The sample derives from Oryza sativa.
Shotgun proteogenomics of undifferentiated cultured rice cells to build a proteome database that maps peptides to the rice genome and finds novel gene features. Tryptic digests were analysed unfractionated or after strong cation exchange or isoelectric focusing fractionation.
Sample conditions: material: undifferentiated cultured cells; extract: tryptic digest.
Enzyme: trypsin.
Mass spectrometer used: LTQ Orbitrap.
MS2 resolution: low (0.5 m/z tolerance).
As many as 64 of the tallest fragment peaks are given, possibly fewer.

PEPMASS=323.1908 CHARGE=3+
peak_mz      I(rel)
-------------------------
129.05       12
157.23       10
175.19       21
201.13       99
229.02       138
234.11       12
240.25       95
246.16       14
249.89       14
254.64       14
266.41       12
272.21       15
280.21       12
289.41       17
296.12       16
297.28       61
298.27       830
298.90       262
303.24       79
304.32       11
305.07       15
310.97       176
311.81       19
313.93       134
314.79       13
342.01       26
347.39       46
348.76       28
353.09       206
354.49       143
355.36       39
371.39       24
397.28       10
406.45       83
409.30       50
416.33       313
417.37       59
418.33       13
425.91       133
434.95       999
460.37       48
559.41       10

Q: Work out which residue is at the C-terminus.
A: Lysine [K].

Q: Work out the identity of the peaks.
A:
347.39: y3 +ISK
460.37: y4 +L
348.76: y6 2+ +HV
406.45: y7 2+ +D
434.95: y8 2+ +G
409.30: b4
425.91: y8-H2O 2+

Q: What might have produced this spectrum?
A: VGDHVLISK
Match confidence: near certain
Lower-ranked matches: none close

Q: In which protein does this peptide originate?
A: beta-galactosidase (Os01g0952600, A0A0P0VD52), residues 800 to 808.

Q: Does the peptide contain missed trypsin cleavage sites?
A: Zero.